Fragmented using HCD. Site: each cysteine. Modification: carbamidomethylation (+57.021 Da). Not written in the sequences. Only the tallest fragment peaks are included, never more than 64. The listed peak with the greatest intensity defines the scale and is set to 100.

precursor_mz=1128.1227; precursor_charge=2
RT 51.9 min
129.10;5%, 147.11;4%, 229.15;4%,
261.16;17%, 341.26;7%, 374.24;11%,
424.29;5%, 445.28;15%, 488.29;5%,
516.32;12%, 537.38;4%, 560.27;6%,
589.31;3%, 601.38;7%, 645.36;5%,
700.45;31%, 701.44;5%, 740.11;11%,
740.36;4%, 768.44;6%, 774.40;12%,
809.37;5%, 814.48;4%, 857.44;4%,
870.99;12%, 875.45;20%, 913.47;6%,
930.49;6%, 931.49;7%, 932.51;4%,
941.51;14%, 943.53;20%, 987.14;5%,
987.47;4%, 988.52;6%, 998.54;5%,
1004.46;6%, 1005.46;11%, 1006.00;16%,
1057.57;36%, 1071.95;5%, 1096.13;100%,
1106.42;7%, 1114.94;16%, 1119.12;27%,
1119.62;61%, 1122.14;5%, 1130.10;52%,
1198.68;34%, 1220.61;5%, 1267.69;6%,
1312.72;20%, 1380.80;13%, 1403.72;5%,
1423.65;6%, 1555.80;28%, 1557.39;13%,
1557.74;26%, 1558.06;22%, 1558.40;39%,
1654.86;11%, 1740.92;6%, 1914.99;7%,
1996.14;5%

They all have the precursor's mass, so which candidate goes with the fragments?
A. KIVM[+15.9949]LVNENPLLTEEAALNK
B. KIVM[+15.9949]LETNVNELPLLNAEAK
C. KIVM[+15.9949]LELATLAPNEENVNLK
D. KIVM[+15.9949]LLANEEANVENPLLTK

A fits best.

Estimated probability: 99%
Fragment assignments:
m/z 129.10: y1-18
m/z 147.11: y1
m/z 261.16: y2
m/z 341.26: b3
m/z 374.24: y3
m/z 424.29: b4-64
m/z 445.28: y4
m/z 488.29: b4
m/z 516.32: y5
m/z 537.38: b5-64
m/z 601.38: b5
m/z 645.36: y6
m/z 700.45: b6
m/z 774.40: y7
m/z 814.48: b7
m/z 857.44: y8-18
m/z 875.45: y8
m/z 932.51: b17-18(2+)
m/z 941.51: b17(2+)
m/z 943.53: b8
m/z 988.52: y9
m/z 998.54: y18-18(2+)
m/z 1057.57: b9
m/z 1096.13: precursor-64(2+)
m/z 1119.12: precursor-18(2+)
m/z 1119.62: precursor-17(2+)
m/z 1198.68: y11
m/z 1267.69: b11
m/z 1312.72: y12
m/z 1380.80: b12
m/z 1555.80: y14
m/z 1654.86: y15
m/z 1914.99: y17